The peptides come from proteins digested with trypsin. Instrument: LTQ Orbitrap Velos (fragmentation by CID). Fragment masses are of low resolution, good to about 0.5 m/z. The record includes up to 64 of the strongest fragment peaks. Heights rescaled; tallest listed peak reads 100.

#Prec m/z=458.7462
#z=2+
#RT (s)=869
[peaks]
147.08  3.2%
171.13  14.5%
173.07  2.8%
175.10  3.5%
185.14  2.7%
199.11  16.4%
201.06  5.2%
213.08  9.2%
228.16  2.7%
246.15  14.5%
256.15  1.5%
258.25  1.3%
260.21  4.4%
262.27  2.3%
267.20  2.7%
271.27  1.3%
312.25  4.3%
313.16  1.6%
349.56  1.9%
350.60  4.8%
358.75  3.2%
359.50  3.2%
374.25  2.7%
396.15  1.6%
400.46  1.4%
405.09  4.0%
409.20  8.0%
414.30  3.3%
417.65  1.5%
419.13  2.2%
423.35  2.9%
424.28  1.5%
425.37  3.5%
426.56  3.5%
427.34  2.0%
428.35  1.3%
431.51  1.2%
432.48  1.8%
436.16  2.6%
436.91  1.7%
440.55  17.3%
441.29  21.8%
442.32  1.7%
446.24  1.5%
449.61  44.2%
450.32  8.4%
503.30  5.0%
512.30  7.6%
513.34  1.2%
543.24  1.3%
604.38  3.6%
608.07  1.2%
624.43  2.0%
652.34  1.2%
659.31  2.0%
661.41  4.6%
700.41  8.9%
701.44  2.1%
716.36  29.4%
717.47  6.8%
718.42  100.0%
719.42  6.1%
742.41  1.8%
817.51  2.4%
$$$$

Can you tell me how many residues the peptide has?
9 amino acid residues.

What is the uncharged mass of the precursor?
Using (m/z − 1.00728) × 2, the mass is 915.478 Da.

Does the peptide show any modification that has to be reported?
No, none.

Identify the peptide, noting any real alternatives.
VVGGTEAQR
How sure: firm

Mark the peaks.
a2 (171.13), y1 (175.10), b2 (199.11), a3 (228.16), y3 (374.25), y8²⁺ (409.20), b5 (414.30), p-H2O²⁺ (449.61), y4 (503.30), y5 (604.38), y6 (661.41), y7-H2O (700.41), y7 (718.42), y7 iso1 (719.42), y8 (817.51)

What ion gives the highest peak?
Ion: y7. m/z: 718.42. Corresponds to the last 7 residues (GGTEAQR), charge 1+.

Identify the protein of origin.
Chymotrypsin-like elastase family member 1 (CELA1, P00772), residues 27 to 35 (not unique: other genes encoding it, 2).

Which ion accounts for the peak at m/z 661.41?
For m/z 661.41, the assignment is y6: the last 6 residues (GTEAQR), charge 1+.

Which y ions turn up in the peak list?
y1, y3, y4, y5, y6, y7 and y8.